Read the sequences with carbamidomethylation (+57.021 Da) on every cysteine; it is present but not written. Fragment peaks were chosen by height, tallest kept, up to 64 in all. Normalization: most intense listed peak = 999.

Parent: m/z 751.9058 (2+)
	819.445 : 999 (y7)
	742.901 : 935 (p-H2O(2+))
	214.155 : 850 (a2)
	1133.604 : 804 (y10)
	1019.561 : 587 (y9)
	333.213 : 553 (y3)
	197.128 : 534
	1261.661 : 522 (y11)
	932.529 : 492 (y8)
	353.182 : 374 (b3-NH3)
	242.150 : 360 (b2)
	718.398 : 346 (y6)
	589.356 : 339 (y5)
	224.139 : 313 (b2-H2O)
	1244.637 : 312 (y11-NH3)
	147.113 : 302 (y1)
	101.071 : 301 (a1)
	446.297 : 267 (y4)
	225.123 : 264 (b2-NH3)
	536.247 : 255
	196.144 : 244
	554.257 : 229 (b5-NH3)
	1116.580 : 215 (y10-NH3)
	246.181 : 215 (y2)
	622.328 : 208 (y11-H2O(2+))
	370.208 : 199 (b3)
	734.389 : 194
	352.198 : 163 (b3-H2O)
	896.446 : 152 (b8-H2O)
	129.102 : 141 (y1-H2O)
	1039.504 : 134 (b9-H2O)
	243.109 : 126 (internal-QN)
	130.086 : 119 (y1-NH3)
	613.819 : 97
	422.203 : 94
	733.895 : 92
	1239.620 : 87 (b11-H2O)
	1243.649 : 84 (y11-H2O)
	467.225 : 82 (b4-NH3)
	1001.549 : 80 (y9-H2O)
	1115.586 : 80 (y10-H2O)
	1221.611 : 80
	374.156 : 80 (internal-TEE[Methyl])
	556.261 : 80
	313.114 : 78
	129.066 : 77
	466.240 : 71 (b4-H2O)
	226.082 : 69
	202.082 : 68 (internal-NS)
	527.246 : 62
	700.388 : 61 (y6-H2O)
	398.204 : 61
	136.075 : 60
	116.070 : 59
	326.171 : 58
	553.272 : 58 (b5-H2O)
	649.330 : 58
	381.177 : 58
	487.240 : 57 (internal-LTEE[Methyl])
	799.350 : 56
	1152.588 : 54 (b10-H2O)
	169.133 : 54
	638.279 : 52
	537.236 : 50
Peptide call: QLQNSLTEE[Methyl]LSVK - fairly confident, 90%
Formula: C64H111N17O24
Monoisotopic mass: 1501.7988 Da
Precursor error: -1.2 ppm
Share of listed intensity explained: 82%
Bonds covered: 11 of 12
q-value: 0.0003
Precursor neutral mass: 1501.797 Da
Order not shown by the fragments: Q1-L2

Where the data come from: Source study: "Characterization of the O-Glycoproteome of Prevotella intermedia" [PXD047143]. Species: Prevotella intermedia ATCC 25611 = DSM 20706. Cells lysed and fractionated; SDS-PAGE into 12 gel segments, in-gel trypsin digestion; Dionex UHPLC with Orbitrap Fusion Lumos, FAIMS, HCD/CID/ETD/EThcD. Recorded for this sample: strain: ATCC 25611. The sample was digested using trypsin. For these measurements the instrument was Orbitrap Fusion Lumos.